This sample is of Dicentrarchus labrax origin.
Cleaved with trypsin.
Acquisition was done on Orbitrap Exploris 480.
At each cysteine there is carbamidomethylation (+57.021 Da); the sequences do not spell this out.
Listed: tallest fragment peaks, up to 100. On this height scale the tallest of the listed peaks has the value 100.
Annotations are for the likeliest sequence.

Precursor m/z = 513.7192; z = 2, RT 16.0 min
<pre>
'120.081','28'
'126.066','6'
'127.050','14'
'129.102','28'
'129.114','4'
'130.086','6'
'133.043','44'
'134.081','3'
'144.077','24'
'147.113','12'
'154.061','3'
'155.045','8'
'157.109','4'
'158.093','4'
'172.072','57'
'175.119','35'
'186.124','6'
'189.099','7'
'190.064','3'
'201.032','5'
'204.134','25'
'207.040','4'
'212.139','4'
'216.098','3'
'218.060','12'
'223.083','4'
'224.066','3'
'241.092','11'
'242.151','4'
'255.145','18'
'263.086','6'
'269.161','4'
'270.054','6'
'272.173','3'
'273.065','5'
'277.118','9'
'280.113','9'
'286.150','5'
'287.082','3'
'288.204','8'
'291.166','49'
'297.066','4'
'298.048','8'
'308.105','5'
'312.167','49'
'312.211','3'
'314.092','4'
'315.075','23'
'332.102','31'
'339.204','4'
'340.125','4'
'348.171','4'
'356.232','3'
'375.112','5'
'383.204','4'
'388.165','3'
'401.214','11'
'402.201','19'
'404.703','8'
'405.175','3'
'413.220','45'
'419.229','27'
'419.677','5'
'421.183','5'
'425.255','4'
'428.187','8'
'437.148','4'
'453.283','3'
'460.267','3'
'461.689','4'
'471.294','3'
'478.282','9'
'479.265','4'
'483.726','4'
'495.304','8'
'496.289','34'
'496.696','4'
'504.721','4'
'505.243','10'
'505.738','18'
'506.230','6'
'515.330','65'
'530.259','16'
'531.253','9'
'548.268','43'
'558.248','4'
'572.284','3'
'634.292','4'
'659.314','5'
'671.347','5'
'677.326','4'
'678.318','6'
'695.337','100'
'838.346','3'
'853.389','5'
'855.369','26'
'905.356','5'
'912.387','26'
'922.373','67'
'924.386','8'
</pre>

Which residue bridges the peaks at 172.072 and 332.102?
The step is 160.030; cysteine (C) with carbamidomethylation has residue mass 160.031 and matches it.

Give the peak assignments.
y1: 147.113
y2: 204.134
y3: 291.166
y4: 419.229
y5: 548.268
y6: 695.337
y6++: 348.171
y7: 855.369
y7++: 428.187
y8: 912.387
b2: 172.072
b3: 332.102
y1-H2O: 129.102
y1-NH3: 130.086
y2-H2O: 186.124
y4-H2O: 401.214
y4-NH3: 402.201
y5-H2O: 530.259
y6-H2O: 677.326
y7-NH3: 838.346
y7-NH3++: 419.677
b2-H2O: 154.061
b2-NH3: 155.045
b3-H2O: 314.092
b3-NH3: 315.075
a2: 144.077
internal GC-CO: 190.064
internal QS: 216.098
internal GC: 218.060
internal FE: 277.118
internal CF-CO: 280.113
internal CF: 308.105
internal FEQ: 405.175
internal CFE: 437.148
imm F: 120.081
imm C(cam): 133.043

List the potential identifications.
NGCFEQSGK [99%]

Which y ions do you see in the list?
y1, y2, y3, y4, y5, y6, y7 and y8.